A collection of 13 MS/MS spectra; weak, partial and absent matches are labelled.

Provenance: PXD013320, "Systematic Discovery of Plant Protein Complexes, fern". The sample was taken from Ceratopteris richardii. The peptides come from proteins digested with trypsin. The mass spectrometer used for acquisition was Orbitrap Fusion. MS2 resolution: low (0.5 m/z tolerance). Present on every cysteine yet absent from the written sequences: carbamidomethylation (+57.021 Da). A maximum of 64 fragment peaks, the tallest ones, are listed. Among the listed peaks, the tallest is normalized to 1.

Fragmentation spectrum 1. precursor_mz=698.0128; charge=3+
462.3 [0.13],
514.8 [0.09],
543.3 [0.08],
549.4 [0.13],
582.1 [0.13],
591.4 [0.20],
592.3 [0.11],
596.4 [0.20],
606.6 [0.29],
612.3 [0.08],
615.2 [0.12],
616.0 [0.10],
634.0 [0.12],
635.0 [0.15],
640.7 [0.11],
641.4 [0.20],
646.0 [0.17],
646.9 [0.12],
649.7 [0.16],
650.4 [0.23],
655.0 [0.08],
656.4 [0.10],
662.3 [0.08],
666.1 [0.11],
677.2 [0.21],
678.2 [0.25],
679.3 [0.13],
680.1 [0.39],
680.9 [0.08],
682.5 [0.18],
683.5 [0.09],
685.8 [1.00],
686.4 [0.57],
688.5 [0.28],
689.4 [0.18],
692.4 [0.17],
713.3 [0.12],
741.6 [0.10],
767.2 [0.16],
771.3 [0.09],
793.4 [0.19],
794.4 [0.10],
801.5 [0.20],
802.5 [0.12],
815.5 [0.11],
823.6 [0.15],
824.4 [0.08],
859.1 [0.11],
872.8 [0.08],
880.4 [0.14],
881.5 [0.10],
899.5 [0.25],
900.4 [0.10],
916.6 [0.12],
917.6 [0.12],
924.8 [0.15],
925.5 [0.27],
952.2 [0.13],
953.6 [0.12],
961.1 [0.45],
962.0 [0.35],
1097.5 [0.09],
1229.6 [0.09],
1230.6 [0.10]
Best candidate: AVAGFLSHAGWNSTTESVTR at M+1
Confidence: firm
Fragment annotation:
- 462.3: y4
- 591.4: y5
- 692.4: y6
- 793.4: y7
- 880.4: y8
- 655.0: y12 2+
- 823.6: y15 2+
- 925.5: y17 2+
- 961.1: y18 2+
- 1097.5: b11
- 606.6: b12 2+
- 815.5: b16 2+
- 859.1: b17 2+
- 549.4: b11 2+ or y15 3+
- 794.4: y7 isotope
- 881.5: y8 isotope

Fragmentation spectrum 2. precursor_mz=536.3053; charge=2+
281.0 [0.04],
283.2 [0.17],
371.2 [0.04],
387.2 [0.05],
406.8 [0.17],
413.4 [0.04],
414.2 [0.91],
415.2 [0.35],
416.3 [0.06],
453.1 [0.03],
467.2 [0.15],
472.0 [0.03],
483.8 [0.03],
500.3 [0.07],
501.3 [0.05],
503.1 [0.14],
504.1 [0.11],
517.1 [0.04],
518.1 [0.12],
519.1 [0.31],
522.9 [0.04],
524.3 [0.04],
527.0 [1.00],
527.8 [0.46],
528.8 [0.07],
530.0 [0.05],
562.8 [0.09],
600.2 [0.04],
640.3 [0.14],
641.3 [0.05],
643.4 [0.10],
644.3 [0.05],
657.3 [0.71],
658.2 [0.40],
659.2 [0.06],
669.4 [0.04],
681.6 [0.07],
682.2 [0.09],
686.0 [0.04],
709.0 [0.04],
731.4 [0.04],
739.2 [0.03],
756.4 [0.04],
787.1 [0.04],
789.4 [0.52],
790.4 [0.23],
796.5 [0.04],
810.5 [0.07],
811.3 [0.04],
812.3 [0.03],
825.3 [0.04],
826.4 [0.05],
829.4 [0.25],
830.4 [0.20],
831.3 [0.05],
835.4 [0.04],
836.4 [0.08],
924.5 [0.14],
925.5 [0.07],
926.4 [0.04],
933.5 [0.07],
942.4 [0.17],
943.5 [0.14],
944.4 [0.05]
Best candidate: KIWNDPAVK at M+1
Confidence: firm
Fragment annotation:
- 414.2: y4
- 643.4: y6
- 829.4: y7
- 942.4: y8
- 657.3: b5
- 825.3: b7
- 924.5: b8
- 524.3: b4-H2O
- 640.3: b5-NH3
- 527.0: precursor-H2O 2+
- 415.2: y4 isotope
- 641.3: b5-NH3 isotope
- 644.3: y6 isotope
- 658.2: b5 isotope

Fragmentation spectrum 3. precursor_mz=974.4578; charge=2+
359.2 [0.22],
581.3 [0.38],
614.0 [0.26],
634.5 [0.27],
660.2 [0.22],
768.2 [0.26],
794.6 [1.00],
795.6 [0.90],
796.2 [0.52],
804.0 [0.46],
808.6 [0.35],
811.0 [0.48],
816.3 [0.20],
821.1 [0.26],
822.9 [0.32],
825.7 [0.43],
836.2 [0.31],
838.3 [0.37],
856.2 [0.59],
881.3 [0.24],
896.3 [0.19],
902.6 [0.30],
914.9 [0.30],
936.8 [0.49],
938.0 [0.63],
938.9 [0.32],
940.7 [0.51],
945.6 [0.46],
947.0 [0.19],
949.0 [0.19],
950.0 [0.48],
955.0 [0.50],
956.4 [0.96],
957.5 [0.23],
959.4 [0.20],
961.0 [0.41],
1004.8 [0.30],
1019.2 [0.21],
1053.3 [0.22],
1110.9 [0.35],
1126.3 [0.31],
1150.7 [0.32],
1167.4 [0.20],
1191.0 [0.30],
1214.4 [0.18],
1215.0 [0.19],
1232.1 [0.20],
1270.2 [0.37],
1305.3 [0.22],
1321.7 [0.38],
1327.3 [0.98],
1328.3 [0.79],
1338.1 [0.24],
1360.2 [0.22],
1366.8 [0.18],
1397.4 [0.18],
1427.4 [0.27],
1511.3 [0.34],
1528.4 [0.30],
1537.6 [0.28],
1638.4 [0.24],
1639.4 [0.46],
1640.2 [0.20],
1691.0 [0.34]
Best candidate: KEYTVGGSSGWNTGVDYK
Confidence: fair
Fragment annotation:
- 581.3: y5
- 796.2: y7
- 1126.3: y10
- 1270.2: y12
- 1327.3: y13
- 1638.4: b16
- 660.2: b6-H2O
- 881.3: a9
- 1328.3: y13 isotope

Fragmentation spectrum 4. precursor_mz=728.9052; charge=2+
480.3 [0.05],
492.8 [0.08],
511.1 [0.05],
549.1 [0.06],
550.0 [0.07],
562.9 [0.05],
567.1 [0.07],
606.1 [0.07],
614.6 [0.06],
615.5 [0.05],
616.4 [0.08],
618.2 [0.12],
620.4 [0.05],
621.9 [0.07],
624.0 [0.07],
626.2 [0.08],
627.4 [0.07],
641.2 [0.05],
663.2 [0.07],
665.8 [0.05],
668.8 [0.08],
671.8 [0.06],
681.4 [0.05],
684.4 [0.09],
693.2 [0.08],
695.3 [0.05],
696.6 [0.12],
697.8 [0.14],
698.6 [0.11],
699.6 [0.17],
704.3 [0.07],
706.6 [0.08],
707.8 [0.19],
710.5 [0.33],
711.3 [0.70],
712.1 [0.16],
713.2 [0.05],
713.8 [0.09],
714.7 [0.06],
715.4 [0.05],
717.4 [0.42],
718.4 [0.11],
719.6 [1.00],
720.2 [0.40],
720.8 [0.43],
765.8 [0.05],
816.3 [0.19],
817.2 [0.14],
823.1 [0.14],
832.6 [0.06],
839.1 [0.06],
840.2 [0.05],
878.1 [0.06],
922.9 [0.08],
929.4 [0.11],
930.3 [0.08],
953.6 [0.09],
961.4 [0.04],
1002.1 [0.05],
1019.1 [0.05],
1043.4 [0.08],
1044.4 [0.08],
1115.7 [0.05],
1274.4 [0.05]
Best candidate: PSGTANIVVLQTEK
Confidence: tentative
Fragment annotation:
- 618.2: y5
- 717.4: y6
- 816.3: y7
- 929.4: y8
- 1043.4: y9
- 641.2: b7
- 511.1: b6-NH3
- 719.6: precursor-H2O 2+
- 720.8: precursor-NH3 2+
- 718.4: y6 isotope
- 930.3: y8 isotope

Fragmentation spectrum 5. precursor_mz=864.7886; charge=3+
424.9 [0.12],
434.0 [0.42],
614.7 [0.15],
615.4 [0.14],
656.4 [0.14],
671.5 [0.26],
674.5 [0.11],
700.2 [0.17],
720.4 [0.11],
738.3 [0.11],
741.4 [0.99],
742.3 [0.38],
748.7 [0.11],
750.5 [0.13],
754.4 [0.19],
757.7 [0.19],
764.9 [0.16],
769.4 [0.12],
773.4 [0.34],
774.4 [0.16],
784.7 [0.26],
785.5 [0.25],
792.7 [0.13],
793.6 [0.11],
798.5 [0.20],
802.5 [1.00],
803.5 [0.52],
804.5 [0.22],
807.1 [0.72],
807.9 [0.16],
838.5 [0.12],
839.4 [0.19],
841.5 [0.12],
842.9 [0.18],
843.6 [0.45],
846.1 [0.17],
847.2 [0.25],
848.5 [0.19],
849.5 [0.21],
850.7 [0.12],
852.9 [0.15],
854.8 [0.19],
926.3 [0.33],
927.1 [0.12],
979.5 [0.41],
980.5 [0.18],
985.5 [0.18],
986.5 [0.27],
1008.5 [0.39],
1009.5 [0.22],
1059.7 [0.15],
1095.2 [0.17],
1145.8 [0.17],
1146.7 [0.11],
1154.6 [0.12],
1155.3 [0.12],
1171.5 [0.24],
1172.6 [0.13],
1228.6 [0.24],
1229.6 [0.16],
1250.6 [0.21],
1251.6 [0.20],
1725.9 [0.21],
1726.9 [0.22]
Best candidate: HFQTNIPGIYGIGDVIPGPM[+15.9949]LAHK at M+1
Confidence: firm
Fragment annotation:
- 769.4: y7
- 434.0: y8 2+
- 979.5: y9
- 1250.6: y12
- 792.7: y15 2+
- 926.3: y18 2+
- 741.4: b6
- 838.5: b7
- 1008.5: b9
- 1171.5: b10
- 1228.6: b11
- 614.7: b11 2+
- 671.5: b12 2+
- 700.2: b13 2+
- 757.7: b14 2+
- 807.1: b15 2+
- 1725.9: b16
- 848.5: y8-H2O
- 742.3: b6 isotope
- 980.5: y9 isotope
- 1009.5: b9 isotope
- 1172.6: b10 isotope
- 1229.6: b11 isotope
- 1251.6: y12 isotope
- 1726.9: b16 isotope

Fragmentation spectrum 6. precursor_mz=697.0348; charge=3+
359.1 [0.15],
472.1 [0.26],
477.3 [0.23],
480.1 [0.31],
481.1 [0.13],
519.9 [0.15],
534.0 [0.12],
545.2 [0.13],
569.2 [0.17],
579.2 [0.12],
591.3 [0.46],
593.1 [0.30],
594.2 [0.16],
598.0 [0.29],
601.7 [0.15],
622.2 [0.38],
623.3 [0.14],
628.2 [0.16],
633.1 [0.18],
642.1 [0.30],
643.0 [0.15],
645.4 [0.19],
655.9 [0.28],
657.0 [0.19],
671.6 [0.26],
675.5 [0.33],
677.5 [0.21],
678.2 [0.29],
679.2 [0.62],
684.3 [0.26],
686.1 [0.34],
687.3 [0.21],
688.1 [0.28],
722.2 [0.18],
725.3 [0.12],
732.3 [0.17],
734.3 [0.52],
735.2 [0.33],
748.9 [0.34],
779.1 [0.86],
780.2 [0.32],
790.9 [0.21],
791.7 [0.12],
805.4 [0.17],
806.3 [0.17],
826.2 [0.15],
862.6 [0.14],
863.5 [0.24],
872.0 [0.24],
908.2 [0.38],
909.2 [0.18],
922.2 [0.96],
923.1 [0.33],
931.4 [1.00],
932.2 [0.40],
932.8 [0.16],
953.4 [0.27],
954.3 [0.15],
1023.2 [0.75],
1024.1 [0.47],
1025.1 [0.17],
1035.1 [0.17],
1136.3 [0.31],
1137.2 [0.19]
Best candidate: VKPLAILAM[+15.9949]IDEGELDW[+31.9898]K
Confidence: good
Fragment annotation:
- 480.1: y3
- 593.1: y4
- 722.2: y5
- 779.1: y6
- 908.2: y7
- 1023.2: y8
- 1136.3: y9
- 642.1: y10 2+
- 677.5: y11 2+
- 734.3: y12 2+
- 790.9: y13 2+
- 826.2: y14 2+
- 931.4: y16 2+
- 622.2: b6
- 953.4: b9
- 477.3: b9 2+
- 534.0: b10 2+
- 591.3: b11 2+
- 655.9: b12 2+
- 684.3: b13 2+
- 748.9: b14 2+
- 805.4: b15 2+
- 481.1: y3 isotope
- 594.2: y4 isotope
- 623.3: b6 isotope
- 780.2: y6 isotope
- 909.2: y7 isotope
- 954.3: b9 isotope
- 1024.1: y8 isotope
- 1137.2: y9 isotope

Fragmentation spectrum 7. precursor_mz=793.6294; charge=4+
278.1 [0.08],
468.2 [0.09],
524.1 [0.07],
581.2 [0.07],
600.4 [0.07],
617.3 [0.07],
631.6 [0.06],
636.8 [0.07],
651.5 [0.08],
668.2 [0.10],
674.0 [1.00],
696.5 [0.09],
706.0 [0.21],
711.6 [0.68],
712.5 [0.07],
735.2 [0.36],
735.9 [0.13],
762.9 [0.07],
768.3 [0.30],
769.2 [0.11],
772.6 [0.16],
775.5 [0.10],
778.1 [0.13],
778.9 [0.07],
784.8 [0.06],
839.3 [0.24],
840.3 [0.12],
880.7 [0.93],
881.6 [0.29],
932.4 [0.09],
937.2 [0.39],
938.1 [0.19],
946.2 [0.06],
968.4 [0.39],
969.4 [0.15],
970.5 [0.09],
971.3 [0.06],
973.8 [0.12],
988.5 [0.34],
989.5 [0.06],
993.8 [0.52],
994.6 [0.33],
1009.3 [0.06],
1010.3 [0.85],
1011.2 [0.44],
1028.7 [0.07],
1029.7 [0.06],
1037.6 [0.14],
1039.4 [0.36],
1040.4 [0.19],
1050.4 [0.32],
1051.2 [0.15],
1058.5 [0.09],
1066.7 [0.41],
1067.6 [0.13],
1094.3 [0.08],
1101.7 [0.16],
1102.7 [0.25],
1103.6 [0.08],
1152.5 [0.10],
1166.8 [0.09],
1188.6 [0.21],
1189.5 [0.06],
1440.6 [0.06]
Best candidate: KIEDAVEQAIQWLDHNQLAEADEFDDK at M+1
Confidence: good
Fragment annotation:
- 524.1: y4
- 768.3: y6
- 839.3: y7
- 968.4: y8
- 1039.4: y9
- 1152.5: y10
- 880.7: y15 2+
- 973.8: y16 2+
- 1037.6: y17 2+
- 1094.3: y18 2+
- 762.9: b13 2+
- 946.2: b16 2+
- 1010.3: b17 2+
- 674.0: b17 3+
- 1066.7: b18 2+
- 711.6: b18 3+
- 735.2: b19 3+
- 1166.8: b20 2+
- 778.1: b20 3+
- 932.4: b24 3+
- 1028.7: y17-H2O 2+
- 468.2: b4-H2O
- 937.2: b16-H2O 2+
- 769.2: y6 isotope
- 840.3: y7 isotope
- 969.4: y8 isotope
- 1040.4: y9 isotope

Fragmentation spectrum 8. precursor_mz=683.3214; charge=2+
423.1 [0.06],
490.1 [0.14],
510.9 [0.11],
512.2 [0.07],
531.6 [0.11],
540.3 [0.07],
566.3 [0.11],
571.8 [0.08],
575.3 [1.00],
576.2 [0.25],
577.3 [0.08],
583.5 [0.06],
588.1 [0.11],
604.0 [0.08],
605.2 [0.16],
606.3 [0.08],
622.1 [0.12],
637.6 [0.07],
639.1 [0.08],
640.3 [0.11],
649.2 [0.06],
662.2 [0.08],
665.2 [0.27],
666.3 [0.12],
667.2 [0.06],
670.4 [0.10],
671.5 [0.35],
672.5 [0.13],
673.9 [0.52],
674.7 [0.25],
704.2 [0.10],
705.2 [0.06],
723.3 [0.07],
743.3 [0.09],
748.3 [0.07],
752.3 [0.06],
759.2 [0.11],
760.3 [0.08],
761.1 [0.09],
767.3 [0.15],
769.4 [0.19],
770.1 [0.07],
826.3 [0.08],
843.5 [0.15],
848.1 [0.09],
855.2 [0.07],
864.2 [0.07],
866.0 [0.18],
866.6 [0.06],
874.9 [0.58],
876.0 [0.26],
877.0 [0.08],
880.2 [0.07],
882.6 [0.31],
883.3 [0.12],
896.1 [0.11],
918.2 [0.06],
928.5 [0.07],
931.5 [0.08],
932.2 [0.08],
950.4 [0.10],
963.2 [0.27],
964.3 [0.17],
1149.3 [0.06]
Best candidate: SEWN[+0.9840]GSVDPVFK
Confidence: fair
Fragment annotation:
- 490.1: y4
- 605.2: y5
- 704.2: y6
- 963.2: y9
- 662.2: b6
- 761.1: b7
- 588.1: y5-NH3
- 575.3: y10 2+ or b5
- 673.9: precursor-H2O 2+
- 964.3: y9 isotope

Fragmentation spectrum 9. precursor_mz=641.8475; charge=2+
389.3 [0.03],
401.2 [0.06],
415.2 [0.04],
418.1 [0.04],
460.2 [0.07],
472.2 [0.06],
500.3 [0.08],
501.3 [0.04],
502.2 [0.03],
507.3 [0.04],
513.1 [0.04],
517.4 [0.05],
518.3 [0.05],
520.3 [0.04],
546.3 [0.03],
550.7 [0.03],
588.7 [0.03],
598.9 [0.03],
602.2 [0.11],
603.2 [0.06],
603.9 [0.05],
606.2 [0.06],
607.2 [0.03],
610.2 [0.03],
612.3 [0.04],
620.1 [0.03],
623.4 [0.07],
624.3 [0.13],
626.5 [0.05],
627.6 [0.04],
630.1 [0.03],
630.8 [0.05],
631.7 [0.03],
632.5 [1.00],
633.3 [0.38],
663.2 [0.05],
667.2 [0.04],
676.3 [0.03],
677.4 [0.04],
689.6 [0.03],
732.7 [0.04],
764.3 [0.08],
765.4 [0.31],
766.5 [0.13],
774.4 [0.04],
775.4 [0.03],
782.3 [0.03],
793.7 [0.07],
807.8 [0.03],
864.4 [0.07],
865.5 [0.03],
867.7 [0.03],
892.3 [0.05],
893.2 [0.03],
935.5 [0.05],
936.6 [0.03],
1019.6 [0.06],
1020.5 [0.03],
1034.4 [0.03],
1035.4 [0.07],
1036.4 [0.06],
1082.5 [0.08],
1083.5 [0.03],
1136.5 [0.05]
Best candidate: QAFAVYPSAISK at M+1
Confidence: good
Fragment annotation:
- 602.2: y6
- 765.4: y7
- 1082.5: y10
- 517.4: b5
- 500.3: b5-NH3
- 632.5: precursor-H2O 2+
- 766.5: y7 isotope
- 1083.5: y10 isotope

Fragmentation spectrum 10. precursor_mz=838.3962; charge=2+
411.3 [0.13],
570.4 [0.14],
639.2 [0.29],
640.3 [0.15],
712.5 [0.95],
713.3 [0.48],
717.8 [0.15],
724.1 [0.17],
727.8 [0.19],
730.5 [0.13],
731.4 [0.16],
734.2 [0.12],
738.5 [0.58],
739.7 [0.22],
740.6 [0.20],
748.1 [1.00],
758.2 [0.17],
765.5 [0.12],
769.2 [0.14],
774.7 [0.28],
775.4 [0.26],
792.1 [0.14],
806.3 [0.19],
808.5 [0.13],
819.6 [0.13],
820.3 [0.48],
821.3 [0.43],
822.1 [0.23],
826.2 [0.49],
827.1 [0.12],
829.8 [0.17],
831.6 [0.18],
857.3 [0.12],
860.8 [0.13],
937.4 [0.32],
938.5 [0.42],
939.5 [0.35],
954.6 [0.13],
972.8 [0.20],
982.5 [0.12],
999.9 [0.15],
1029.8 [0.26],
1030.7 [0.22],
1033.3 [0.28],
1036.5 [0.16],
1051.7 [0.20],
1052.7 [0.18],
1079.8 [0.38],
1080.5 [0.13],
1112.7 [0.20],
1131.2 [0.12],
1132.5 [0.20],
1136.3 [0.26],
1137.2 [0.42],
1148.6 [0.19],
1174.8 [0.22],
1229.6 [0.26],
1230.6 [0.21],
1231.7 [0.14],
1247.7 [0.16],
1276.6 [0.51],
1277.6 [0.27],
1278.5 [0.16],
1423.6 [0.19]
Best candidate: FWITM[+15.9949]NEPLQFAY
Confidence: tentative
Fragment annotation:
- 738.5: y6
- 1229.6: y10
- 938.5: b7
- 1148.6: b9
- 1276.6: b10
- 1423.6: b11
- 1230.6: y10 isotope
- 1277.6: b10 isotope

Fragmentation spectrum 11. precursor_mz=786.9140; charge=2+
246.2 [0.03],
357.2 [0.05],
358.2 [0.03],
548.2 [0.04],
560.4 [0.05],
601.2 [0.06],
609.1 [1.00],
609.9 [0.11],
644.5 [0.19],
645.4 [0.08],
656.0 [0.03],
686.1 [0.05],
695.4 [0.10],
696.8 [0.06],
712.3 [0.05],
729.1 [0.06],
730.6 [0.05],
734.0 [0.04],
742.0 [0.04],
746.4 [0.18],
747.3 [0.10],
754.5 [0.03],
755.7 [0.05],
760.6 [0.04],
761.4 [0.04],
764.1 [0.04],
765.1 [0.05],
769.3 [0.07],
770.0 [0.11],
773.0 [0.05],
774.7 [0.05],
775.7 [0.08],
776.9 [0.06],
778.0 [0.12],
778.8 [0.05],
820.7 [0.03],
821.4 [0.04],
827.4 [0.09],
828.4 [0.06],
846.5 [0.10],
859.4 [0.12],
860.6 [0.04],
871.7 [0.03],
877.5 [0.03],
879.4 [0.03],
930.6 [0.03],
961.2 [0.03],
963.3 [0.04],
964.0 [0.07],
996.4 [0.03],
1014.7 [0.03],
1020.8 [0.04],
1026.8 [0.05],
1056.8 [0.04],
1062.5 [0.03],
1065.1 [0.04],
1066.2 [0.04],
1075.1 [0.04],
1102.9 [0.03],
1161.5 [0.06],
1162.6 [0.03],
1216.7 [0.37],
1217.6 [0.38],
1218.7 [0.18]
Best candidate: N[+0.9840]GLAPM[+15.9949]LLWNSIAR
Confidence: good
Fragment annotation:
- 246.2: y2
- 746.4: y6
- 859.4: y7
- 1216.7: y10
- 609.1: y10 2+
- 644.5: y11 2+
- 357.2: b4
- 601.2: b6
- 827.4: b8
- 996.4: b9-NH3
- 778.0: precursor-H2O 2+
- 747.3: y6 isotope
- 828.4: b8 isotope
- 860.6: y7 isotope

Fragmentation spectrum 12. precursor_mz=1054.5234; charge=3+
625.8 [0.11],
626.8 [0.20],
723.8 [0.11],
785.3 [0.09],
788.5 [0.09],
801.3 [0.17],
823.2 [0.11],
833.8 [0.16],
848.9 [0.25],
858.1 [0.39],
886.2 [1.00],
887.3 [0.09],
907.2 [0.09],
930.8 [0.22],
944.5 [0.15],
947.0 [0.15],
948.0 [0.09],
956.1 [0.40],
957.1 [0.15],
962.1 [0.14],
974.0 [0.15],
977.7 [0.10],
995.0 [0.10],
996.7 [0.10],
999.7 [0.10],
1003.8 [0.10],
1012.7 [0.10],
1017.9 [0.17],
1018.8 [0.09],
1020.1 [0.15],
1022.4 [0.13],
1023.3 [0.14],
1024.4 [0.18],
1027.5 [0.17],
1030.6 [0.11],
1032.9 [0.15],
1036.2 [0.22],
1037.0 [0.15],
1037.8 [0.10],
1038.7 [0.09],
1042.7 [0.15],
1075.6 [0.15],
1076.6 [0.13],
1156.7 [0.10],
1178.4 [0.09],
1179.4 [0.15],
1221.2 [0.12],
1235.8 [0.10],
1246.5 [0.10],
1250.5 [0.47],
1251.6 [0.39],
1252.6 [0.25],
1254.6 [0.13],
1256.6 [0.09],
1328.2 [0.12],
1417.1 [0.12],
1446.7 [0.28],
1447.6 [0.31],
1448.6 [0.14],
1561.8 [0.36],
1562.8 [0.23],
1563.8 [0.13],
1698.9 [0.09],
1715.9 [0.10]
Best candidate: QSLYAQDLRPVSNLEPVPEASISTM[+15.9949]ENR at M+1
Confidence: tentative
Other contenders: QSLYAQDLRPVSN[+0.9840]LEPVPEASISTM[+15.9949]ENR - speculative; QSLYAQ[+0.9840]DLRPVSNLEPVPEASISTM[+15.9949]ENR - speculative
Fragment annotation for the leading candidate:
- 1024.4: y9
- 1250.5: y11
- 625.8: y11 2+
- 1446.7: y13
- 723.8: y13 2+
- 995.0: y18 2+
- 1178.4: y21 2+
- 1235.8: y22 2+
- 1417.1: y25 2+
- 1075.6: b9
- 858.1: b15 2+
- 956.1: b17 2+
- 1254.6: b11-NH3
- 947.0: b17-H2O 2+
- 788.5: y14 2+ or b7-H2O
- 1076.6: b9 isotope
- 1251.6: y11 isotope
- 1447.6: y13 isotope

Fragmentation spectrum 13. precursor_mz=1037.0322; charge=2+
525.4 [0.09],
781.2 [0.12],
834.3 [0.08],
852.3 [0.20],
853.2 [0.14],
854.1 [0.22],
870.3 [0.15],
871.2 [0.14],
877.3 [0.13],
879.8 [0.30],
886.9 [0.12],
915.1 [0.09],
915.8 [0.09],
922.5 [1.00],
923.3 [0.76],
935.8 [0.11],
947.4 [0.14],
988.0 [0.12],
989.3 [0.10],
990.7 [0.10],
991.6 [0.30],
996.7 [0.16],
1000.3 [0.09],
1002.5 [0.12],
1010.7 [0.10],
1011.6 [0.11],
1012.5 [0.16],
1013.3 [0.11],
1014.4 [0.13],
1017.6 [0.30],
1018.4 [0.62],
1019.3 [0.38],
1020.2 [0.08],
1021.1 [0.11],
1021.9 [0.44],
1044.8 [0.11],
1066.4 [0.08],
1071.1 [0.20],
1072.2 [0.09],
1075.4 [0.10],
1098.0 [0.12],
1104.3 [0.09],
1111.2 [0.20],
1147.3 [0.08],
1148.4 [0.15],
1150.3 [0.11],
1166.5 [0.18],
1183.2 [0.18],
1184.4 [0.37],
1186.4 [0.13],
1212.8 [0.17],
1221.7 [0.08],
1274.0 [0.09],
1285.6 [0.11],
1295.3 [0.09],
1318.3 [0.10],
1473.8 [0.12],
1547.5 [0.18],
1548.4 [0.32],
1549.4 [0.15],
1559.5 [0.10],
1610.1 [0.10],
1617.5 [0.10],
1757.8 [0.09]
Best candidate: no peptide assigned